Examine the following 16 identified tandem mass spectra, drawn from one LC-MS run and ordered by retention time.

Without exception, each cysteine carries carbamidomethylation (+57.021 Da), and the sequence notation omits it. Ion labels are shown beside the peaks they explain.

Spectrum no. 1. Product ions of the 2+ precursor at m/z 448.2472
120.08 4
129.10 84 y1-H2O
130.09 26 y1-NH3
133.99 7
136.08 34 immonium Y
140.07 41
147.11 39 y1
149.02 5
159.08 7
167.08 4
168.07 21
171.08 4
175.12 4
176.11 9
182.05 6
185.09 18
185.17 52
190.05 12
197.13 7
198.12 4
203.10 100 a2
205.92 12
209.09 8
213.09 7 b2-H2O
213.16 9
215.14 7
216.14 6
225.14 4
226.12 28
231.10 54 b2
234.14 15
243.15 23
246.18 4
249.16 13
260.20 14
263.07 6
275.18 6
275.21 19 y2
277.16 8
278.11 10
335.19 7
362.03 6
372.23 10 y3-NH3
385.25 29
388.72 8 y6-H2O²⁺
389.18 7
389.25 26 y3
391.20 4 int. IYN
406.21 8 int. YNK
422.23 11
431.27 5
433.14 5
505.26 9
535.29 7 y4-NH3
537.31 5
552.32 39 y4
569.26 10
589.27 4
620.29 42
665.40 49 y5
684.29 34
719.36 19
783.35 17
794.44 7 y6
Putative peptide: TEIYNKK, very high
Bonds covered: 6 of 6 | Neutral mass: 894.480 Da

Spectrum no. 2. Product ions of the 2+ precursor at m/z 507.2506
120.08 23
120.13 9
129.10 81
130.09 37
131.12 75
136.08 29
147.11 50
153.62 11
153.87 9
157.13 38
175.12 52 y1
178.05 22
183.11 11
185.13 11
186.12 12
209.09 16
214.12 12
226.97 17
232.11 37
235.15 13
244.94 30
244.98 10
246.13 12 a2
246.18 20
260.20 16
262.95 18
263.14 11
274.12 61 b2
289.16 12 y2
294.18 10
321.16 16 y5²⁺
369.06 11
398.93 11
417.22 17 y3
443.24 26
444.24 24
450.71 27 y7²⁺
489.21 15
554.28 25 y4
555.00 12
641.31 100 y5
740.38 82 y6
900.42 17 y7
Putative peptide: LCVSHQNR, very high
Bonds covered: 7 of 7 | Neutral mass: 1012.487 Da

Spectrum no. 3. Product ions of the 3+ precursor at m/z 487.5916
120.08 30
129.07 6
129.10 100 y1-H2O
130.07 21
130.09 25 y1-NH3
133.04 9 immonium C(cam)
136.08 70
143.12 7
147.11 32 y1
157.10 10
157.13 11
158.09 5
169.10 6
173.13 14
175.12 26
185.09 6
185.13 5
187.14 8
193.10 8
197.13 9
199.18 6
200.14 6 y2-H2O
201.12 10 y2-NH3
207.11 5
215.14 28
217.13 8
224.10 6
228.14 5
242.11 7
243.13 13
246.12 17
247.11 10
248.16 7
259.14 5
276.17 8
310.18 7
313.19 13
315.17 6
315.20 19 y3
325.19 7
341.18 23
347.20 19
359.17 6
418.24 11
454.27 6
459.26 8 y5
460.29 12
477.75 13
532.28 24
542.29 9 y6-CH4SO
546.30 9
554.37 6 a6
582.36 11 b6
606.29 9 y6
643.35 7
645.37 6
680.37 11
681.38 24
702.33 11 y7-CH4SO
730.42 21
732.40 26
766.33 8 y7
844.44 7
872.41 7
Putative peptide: KIPSGVLCM(+15.99)GSPAK, high
Bonds covered: 6 of 13 | Neutral mass: 1459.753 Da

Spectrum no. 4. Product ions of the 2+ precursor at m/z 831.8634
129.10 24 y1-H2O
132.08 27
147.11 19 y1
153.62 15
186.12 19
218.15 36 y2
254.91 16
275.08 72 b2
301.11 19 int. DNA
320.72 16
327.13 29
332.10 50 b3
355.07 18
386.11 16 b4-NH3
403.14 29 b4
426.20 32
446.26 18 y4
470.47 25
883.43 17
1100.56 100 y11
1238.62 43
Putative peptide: NCGACPGDNATVLDAK, high
Bonds covered: 7 of 15 | Neutral mass: 1661.712 Da

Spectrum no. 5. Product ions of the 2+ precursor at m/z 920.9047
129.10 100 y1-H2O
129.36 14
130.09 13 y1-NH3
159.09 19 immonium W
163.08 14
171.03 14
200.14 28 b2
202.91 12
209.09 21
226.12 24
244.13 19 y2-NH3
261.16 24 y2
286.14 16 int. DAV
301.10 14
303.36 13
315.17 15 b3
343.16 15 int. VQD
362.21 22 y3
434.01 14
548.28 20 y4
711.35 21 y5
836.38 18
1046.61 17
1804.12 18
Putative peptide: AKDAVQDDDGDYWTNK, high
Bonds covered: 6 of 15 | Neutral mass: 1839.795 Da

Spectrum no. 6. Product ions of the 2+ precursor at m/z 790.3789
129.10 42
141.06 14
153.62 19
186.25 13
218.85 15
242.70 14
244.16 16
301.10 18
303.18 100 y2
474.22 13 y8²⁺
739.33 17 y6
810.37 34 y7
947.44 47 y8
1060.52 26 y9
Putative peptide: GLM(+15.99)TTIHAYTGDQR, high
Bonds covered: 5 of 13 | Neutral mass: 1578.743 Da

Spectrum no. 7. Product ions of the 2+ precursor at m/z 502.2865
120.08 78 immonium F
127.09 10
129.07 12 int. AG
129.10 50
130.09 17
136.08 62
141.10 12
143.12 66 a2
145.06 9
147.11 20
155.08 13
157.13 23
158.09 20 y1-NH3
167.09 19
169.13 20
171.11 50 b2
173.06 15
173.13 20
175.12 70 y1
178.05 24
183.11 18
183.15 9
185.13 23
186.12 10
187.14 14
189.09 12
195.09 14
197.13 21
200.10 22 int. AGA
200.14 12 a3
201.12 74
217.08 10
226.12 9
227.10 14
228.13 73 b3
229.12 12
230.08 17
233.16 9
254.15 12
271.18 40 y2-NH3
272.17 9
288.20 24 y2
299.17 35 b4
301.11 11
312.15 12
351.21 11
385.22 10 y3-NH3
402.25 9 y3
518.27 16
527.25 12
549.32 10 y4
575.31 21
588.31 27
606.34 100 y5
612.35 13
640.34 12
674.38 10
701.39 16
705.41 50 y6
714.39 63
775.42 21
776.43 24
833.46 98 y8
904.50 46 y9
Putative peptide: VAGAVGFNLR, very high
Bonds covered: 9 of 9 | Neutral mass: 1002.558 Da

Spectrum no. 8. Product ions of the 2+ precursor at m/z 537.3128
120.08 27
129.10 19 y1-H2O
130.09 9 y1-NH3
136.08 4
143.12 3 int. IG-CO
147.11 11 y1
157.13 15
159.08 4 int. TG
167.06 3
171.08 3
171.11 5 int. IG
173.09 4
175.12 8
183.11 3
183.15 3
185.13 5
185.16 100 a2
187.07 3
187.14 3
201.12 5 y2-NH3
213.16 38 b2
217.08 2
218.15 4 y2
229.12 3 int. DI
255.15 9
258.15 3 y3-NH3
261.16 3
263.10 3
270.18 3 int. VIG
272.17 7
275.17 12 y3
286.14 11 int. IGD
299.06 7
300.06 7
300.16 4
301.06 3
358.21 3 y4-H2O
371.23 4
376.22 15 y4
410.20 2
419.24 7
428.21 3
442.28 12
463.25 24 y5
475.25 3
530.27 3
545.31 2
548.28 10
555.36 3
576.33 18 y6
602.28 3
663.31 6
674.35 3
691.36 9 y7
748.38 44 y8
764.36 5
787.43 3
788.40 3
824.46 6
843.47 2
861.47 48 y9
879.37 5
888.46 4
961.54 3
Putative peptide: LVIGDISTGAK, very high
Bonds covered: 9 of 10 | Neutral mass: 1072.611 Da

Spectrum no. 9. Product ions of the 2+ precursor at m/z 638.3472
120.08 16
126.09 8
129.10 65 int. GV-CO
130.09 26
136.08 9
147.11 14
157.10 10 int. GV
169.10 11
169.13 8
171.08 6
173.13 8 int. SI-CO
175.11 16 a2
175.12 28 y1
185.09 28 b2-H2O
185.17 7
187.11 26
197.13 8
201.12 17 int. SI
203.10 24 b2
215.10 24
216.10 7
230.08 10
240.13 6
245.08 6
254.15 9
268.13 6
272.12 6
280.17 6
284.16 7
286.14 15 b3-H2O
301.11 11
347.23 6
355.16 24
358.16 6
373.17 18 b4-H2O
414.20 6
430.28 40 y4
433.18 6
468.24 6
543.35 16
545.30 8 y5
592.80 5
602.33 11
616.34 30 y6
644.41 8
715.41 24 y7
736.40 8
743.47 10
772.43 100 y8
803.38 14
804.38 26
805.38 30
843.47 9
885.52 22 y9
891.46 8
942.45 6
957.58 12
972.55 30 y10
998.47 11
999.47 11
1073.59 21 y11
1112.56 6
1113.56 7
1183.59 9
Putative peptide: TTTSIGVADALAR, very high
Bonds covered: 9 of 12 | Neutral mass: 1274.680 Da

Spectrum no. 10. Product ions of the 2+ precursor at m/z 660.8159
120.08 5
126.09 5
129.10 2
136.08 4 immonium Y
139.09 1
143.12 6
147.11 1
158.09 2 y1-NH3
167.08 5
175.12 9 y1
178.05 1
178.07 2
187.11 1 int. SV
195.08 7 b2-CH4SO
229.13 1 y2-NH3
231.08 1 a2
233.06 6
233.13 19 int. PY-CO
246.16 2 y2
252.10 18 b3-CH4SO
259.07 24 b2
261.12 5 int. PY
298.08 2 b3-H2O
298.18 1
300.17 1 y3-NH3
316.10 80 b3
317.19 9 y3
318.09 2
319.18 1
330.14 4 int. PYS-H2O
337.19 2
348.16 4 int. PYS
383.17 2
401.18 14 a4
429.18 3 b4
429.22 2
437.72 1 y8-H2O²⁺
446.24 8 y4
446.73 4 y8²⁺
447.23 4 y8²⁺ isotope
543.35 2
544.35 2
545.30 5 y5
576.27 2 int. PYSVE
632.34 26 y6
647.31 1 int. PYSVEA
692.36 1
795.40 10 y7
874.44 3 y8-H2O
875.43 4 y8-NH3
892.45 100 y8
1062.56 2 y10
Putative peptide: (-17.03)-QM(+15.99)GLPYSVEAAR, very high
Bonds covered: 10 of 11 | Neutral mass: 1319.617 Da

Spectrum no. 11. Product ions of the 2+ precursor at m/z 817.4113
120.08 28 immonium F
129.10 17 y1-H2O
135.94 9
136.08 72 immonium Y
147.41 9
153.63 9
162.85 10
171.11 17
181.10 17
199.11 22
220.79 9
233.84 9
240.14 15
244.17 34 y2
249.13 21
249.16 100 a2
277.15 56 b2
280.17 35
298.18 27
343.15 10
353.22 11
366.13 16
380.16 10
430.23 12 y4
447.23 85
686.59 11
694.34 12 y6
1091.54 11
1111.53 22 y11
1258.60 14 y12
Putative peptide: YIVFSSTAATYGEPK, high
Bonds covered: 6 of 14 | Neutral mass: 1632.808 Da

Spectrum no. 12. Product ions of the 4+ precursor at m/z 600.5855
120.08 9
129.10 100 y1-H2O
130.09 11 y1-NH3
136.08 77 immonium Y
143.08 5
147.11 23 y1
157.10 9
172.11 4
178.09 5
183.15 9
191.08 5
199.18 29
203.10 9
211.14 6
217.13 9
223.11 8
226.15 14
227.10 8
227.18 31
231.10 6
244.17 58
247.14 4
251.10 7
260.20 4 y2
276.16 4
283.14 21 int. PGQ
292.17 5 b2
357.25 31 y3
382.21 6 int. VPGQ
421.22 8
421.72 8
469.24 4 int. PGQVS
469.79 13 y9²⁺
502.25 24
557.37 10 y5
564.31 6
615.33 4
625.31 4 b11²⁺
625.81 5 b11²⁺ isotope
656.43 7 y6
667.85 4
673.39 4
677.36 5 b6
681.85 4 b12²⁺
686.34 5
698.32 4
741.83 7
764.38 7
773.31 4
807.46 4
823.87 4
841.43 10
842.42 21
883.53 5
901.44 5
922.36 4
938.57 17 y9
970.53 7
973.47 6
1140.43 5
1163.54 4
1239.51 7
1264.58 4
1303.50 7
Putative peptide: YKGQSIKEGEELVPGQVSIPLK, high
Bonds covered: 10 of 21 | Neutral mass: 2398.313 Da

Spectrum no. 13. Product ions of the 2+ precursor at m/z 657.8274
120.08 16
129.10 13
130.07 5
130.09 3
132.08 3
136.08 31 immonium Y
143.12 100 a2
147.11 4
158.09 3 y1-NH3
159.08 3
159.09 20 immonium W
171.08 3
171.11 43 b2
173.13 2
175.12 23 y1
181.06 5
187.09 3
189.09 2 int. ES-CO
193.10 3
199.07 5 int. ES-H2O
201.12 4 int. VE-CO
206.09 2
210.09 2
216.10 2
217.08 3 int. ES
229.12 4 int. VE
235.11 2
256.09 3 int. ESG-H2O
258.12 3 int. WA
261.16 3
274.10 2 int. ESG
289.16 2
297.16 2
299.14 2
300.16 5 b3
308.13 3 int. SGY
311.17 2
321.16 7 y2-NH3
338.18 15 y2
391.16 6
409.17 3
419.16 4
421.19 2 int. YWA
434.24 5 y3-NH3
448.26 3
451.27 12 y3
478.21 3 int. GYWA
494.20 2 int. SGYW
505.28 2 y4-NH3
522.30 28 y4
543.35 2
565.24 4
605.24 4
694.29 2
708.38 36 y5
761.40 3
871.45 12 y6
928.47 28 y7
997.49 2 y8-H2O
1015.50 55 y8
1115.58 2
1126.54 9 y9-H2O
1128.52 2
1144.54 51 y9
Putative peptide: AVESGYWALYR, very high
Bonds covered: 9 of 10 | Neutral mass: 1313.640 Da

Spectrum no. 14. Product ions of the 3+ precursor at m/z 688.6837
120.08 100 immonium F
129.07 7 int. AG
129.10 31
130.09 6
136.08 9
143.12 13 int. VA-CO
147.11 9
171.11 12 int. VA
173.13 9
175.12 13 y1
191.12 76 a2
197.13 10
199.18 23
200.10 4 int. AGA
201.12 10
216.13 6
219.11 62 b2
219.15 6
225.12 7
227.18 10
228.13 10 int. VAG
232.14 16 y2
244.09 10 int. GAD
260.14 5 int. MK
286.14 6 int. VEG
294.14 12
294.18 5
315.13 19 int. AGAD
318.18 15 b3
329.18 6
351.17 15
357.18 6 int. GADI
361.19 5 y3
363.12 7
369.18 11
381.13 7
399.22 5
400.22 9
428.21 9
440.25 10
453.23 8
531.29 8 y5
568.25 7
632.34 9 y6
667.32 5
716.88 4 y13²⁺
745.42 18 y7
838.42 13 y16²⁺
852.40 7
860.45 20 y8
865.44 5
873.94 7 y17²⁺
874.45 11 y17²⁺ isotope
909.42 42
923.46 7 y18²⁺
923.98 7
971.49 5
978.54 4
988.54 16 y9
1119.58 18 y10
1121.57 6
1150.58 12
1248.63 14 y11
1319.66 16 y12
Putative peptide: AFVAGADIAEMKDLTAVEGR, very high
Bonds covered: 15 of 19 | Neutral mass: 2063.029 Da

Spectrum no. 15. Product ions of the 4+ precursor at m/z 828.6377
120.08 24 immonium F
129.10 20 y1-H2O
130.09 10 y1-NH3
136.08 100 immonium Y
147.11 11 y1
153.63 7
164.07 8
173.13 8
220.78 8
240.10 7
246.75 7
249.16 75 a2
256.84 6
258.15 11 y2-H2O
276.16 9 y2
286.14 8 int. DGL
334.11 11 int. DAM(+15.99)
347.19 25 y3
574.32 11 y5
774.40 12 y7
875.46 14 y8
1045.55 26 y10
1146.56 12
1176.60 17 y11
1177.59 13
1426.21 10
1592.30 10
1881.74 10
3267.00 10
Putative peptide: IYDAM(+15.99)LHDGLIDSFNNYHMGITAENIAEK, high
Bonds covered: 8 of 28 | Neutral mass: 3310.522 Da

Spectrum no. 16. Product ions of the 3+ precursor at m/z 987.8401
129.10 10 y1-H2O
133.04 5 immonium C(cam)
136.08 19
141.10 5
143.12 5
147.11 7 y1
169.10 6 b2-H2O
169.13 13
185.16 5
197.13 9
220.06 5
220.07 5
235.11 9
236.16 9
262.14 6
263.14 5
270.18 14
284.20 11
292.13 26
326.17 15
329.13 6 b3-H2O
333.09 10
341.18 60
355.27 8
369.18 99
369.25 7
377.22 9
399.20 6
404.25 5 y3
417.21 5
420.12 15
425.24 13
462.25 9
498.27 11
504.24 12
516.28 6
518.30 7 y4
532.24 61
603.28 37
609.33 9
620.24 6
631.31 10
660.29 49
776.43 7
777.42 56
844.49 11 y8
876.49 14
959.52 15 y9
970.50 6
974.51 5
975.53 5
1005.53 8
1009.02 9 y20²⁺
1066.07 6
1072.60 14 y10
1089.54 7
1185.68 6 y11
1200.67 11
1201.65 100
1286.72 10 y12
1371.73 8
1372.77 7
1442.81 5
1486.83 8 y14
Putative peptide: VSCGDSIILGNACGASLTLLDALAANKEK, high
Bonds covered: 10 of 28 | Neutral mass: 2960.498 Da

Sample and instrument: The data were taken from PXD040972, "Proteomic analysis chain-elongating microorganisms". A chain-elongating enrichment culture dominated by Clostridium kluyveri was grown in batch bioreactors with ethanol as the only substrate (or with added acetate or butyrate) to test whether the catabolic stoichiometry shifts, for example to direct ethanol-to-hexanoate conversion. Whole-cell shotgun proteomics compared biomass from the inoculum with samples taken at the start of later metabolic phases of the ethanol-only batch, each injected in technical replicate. Cell pellets lysed by bead beating in TEAB/NaDOC/B-PER, TCA precipitation, reduction, alkylation, trypsin digestion, HLB SPE; nanoLC C18 (EASY-nLC 1200) with Q Exactive Plus Orbitrap, DDA top 10, label-free quantification. Experimental condition: organism: Clostridium kluyveri-dominated enrichment culture; material: cell pellet; medium: mineral medium. Digestion enzyme: trypsin. Peptide fragmentation: HCD.